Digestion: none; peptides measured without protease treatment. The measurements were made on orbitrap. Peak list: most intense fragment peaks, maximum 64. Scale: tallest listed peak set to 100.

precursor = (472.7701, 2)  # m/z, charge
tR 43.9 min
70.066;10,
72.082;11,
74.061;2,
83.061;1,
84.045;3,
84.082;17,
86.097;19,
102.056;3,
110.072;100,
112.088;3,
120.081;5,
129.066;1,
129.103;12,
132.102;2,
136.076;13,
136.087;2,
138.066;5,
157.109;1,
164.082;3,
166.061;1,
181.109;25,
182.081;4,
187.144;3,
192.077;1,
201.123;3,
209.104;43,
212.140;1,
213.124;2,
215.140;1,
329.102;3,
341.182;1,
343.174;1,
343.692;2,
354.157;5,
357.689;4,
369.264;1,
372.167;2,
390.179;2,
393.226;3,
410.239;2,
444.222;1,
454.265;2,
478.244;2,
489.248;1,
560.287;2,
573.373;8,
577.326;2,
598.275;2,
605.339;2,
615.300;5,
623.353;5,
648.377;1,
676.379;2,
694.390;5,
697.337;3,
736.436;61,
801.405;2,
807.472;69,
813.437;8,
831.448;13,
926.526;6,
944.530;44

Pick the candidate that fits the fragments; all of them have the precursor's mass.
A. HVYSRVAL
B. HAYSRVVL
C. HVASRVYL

Answer: B (HAYSRVVL).

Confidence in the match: 0.99
Fragment assignments: 72.082 is immonium V; 86.097 is immonium L/I; 110.072 is immonium H; 112.088 is immonium R-17; 132.102 is y1; 136.076 is immonium Y; 181.109 is a2; 209.104 is b2; 354.157 is b3-18; 357.689 is b6(2+); 372.167 is b3; 478.244 is int AYSR; 573.373 is y5; 598.275 is b5-17; 615.300 is b5; 697.337 is b6-17; 736.436 is y6; 807.472 is y7; 813.437 is b7; 944.530 is precursor